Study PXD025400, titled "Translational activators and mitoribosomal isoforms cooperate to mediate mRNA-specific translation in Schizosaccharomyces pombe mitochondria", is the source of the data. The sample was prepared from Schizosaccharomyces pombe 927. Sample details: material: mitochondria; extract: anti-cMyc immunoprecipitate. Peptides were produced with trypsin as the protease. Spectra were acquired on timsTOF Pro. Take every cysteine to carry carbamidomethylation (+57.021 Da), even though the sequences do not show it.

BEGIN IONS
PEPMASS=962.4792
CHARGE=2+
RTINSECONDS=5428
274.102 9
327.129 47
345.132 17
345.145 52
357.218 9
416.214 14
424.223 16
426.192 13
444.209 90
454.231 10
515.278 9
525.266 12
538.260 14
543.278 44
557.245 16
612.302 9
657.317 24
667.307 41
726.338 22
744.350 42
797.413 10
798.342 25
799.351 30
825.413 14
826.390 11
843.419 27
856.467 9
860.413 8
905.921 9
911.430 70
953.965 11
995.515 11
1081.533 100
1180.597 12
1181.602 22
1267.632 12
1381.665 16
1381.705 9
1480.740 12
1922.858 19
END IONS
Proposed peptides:
* DASAVVNSVGILMENNYK, probability 99%
Mods: none
Molecular formula: C82H134N22O29S
Explained intensity: 81%
Source protein: Ubiquinone biosynthesis protein coq11, mitochondrial (coq11, O74482)
Protein positions: 68-85
Organism: Schizosaccharomyces pombe
Neutral mass: 1922.944 Da
Residues the ladder does not order: D1-S3, G10-I11, N16-K18
Explained peaks: 424.223 = y3+, 538.260 = y4+, 667.307 = y5+, 798.342 = y6+, 911.430 = y7+, 1081.533 = y9+, 1180.597 = y10+, 1267.632 = y11+, 1381.665 = y12+, 1480.740 = y13+, 274.102 = b3+, 345.145 = b4+, 444.209 = b5+, 543.278 = b6+, 657.317 = b7+, 744.350 = b8+, 843.419 = b9+, 327.129 = b4-H2O+, 426.192 = b5-H2O+, 525.266 = b6-H2O+, 726.338 = b8-H2O+, 825.413 = b9-H2O+, 826.390 = b9-NH3+, 995.515 = b11-H2O+, 416.214 = a5+, 515.278 = a6+, 953.965 = p-NH3++